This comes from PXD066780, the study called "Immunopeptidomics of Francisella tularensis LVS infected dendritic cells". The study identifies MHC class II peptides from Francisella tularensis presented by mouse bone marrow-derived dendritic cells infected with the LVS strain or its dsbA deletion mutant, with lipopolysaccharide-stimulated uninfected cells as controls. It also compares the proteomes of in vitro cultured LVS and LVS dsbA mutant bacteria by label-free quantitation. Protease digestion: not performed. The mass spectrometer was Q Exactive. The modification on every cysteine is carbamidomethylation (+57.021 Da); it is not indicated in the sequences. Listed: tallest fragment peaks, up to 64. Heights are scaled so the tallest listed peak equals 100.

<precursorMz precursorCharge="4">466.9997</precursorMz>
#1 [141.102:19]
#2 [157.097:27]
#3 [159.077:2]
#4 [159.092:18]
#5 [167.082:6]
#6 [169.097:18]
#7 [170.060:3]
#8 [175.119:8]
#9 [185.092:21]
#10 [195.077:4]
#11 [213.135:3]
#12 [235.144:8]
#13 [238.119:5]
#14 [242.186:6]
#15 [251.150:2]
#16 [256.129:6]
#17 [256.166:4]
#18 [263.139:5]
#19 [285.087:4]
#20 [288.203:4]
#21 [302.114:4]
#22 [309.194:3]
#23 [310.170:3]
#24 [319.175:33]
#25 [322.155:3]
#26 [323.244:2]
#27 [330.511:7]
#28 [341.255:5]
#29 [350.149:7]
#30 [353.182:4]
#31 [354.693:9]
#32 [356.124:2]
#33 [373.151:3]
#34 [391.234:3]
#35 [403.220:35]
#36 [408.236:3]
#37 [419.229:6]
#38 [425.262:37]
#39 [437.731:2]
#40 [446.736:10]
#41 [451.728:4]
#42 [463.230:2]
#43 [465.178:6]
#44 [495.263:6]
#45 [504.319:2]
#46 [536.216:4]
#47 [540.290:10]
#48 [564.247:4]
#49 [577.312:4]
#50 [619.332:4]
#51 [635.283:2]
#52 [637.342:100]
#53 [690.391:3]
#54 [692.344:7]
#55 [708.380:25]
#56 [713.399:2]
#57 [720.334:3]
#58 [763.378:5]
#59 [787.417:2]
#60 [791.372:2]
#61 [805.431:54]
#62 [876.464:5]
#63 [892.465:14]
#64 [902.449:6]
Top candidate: IKVYWDAPSPAPDHIR
Confidence: near certain
PTMs: none
Precursor mass error: +3.5 ppm
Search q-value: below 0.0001
Protein: Ferric-chelate reductase 1 (FRRS1, Q8K385)
Location: 126-141
Organism: Mus musculus
Neutral mass: 1863.970 Da
Residues whose order the peaks leave open: I1-K2, W5-D6, S9-P10
Peak annotations:
int. AP-CO	141.102
int. PS-CO	157.097
imm. W	159.092
int. PS-H2O	167.082
int. AP	169.097
y1	175.119
int. PS	185.092
y3++	213.135
int. VY-CO	235.144
int. APS-H2O	238.119
b2	242.186
int. HI	251.150
int. APS	256.129
int. VY	263.139
y2	288.203
int. WD	302.114
y5-H2O++	310.170
y5++	319.175
int. YW-CO	322.155
b3-H2O	323.244
y9+++	330.511
b3	341.255
int. YW	350.149
int. APSP	353.182
y6++	354.693
int. WDA	373.151
int. KVY	391.234
b6++	403.220
y3-NH3	408.236
y3	425.262
y8-H2O++	437.731
y8++	446.736
int. PDHI	463.230
int. YWD	465.178
y9++	495.263
b4	504.319
int. YWDA	536.216
y4	540.290
int. VYWD	564.247
int. KVYW	577.312
y5-H2O	619.332
y5	637.342
y6	708.380
b6-H2O	787.417
b6	805.431
b7	876.464
y8	892.465